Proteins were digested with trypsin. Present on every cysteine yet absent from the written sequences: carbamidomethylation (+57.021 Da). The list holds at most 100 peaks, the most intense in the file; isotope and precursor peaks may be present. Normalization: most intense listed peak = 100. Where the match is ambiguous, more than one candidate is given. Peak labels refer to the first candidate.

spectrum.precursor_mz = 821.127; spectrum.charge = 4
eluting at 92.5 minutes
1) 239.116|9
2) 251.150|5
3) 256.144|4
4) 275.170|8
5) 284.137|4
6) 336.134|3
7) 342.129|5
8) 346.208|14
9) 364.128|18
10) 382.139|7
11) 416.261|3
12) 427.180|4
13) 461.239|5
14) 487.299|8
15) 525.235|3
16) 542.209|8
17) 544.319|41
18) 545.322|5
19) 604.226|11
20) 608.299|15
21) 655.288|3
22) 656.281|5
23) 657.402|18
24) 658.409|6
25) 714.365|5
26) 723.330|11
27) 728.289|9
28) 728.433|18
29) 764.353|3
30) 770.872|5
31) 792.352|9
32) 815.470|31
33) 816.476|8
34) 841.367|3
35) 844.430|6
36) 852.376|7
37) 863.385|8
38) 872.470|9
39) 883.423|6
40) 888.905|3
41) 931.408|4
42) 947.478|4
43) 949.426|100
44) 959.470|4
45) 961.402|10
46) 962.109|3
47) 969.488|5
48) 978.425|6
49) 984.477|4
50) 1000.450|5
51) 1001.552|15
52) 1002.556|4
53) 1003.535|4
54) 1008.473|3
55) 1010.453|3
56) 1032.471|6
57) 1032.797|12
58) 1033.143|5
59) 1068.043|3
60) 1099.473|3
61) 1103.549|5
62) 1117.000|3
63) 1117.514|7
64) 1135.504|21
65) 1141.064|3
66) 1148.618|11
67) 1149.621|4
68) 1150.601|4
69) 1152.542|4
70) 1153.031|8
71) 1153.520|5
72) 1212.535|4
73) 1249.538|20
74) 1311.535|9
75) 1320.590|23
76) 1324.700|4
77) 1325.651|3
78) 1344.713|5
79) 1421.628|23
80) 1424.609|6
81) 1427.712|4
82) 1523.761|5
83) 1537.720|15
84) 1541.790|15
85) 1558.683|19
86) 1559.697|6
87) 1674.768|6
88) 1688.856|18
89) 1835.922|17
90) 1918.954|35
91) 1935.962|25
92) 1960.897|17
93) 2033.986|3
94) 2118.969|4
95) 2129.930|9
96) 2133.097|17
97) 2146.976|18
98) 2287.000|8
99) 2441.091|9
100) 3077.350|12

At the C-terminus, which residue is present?
Residue: lysine (K).

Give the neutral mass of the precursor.
Result 3280.479 Da; calc: (m/z − 1.00728) × 4.

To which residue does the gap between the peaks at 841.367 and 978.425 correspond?
A gap of 137.058 fits histidine (H), residue mass 137.059.

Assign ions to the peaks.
{"251.150": "LH internal", "256.144": "a2", "275.170": "y3", "284.137": "b2", "342.129": "PED internal", "346.208": "y4", "427.180": "PDVD internal", "461.239": "y5", "525.235": "b9^2", "542.209": "PDVDD internal", "604.226": "PEDFD internal", "608.299": "y6", "655.288": "PDVDDL internal", "723.330": "y7", "728.289": "b6", "841.367": "b7", "852.376": "y8", "931.408": "y9-H2O", "949.426": "y9", "978.425": "b8", "1032.471": "y28^3", "1032.797": "y28^3 isotope", "1117.000": "y20^2", "1117.514": "y10-H2O", "1135.504": "y10", "1152.542": "y21^2", "1212.535": "y22-NH3^2", "1249.538": "y11", "1320.590": "y12", "1421.628": "y13", "1558.683": "y14", "1559.697": "y14 isotope", "2118.969": "a19", "2129.930": "b19-NH3", "2146.976": "b19", "2287.000": "y21-NH3", "2441.091": "y22", "3077.350": "y28-H2O"}

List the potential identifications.
WPDVDDLHAFEGDLIHTANWPEDFDAAGK [confident, 99%]
Likely co-fragmented peptide: TVANHIVHPNLQSEFFTPVFWSALGAQLR (4+), giving y3 416.261, y4 487.299, y5 544.319, y6 657.402, y8 815.470, b8 872.470, y9 1001.552, y10 1148.618, b12 1324.700, b17 1935.962